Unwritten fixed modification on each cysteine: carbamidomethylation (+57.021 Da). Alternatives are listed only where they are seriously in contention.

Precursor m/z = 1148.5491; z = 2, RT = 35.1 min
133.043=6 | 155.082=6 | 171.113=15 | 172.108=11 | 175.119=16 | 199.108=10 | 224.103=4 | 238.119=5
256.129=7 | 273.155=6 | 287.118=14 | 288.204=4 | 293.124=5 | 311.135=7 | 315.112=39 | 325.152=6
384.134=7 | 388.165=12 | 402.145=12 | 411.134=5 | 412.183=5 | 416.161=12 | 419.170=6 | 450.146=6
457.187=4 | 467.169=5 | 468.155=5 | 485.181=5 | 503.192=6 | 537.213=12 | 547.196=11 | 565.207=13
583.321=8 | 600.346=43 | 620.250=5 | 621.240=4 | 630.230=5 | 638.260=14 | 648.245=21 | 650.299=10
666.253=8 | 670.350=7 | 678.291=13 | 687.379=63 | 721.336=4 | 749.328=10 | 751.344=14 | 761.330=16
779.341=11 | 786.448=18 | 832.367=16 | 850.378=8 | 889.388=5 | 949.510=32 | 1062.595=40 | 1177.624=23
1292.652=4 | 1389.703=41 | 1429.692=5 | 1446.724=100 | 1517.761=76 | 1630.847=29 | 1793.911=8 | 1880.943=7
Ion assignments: 133.04 immonium C(cam); 155.08 internal PG; 171.11 a(2); 175.12 y(1); 199.11 b(2); 238.12 b(3)-H2O; 256.13 b(3); 288.20 y(2); 315.11 internal PGC; 388.17 a(4); 402.15 internal PGCS; 411.13 internal CSY; 416.16 b(4); 468.16 internal GCSY; 485.18 b(5)-H2O; 503.19 b(5); 565.21 internal PGCSY; 583.32 y(5)-NH3; 600.35 y(5); 638.26 a(6); 648.25 b(6)-H2O; 666.25 b(6); 670.35 y(6)-NH3; 678.29 internal PGCSYL; 687.38 y(6); 751.34 a(7); 761.33 b(7)-H2O; 779.34 b(7); 786.45 y(7); 832.37 b(8)-H2O; 850.38 b(8); 889.39 b(9)-H2O; 949.51 y(8); 1062.60 y(9); 1177.62 y(10); 1292.65 y(11); 1389.70 y(12); 1429.69 y(13)-NH3; 1446.72 y(13); 1517.76 y(14); 1630.85 y(15); 1793.91 y(16); 1880.94 y(17)
Best hit: TPGCSYLAGPDDIYVSPSQIR
Certainty: 0.99
Other contenders: none found
Modified residues: only the fixed ones
Explained intensity: 84%
Observed mass: 2295.084 Da
Order not fixed by the main ion series: T1-P2, P17-Q19

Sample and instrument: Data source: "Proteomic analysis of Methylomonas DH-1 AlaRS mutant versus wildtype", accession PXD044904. Taxonomy: Methylomonas sp. Recorded for this sample: strain: DH-1; material: cells; medium: nitrate mineral salts medium with 20% methane. Protease used: trypsin. The peptide ions were fragmented by HCD; the mass spectrometer was Q Exactive Plus.